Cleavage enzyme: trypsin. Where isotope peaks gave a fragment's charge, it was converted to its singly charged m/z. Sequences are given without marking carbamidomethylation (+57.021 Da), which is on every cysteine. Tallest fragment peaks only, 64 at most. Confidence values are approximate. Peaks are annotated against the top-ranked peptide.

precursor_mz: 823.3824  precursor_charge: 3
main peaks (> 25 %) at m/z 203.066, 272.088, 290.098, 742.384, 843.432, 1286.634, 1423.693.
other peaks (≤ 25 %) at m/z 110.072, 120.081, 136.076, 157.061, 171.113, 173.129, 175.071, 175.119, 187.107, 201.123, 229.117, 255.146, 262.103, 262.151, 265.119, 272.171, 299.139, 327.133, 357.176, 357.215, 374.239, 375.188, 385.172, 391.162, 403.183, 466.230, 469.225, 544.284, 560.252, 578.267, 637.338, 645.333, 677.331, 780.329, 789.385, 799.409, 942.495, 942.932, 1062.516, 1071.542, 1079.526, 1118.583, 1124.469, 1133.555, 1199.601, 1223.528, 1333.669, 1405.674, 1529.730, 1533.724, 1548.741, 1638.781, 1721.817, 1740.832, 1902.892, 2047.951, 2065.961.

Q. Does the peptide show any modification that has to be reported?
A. Negative.

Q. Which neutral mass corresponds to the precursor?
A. 2467.125 Da, calculated as (m/z − 1.00728) × 3.

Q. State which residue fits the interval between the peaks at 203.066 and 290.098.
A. Here the gap is 87.032, a match for serine (S) with its residue mass of 87.032.

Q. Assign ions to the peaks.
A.
y7+: 742.384
b3-H2O+: 272.088
b3+: 290.098
y8+: 843.432
b2+: 203.066
y12+: 1286.634
y13+: 1423.693
Imm-Y: 136.076
y18+: 2065.961
b4-H2O+: 385.172
internal-QEV: 357.176
internal-SI-CO: 173.129
y10+: 1071.542
Imm-H: 110.072
y17+: 1902.892
y9+: 942.495
y11+: 1199.601
y6+: 645.333
y5+: 544.284
y2+: 272.171
internal-YY-CO: 299.139
y1+: 175.119
a4+: 375.188
internal-SI: 201.123
a2+: 175.071
b4+: 403.183
y13-H2O+: 1405.674
y15+: 1638.781
a3+: 262.103
internal-YY: 327.133
y18-H2O+: 2047.951
internal-YT: 265.119
y2-NH3+: 255.146
internal-EV: 229.117
y16-H2O+: 1721.817

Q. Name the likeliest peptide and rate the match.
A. SDSIYYTSQHSQEVTPTGNTPR
How sure: very high
Lower-ranked matches: -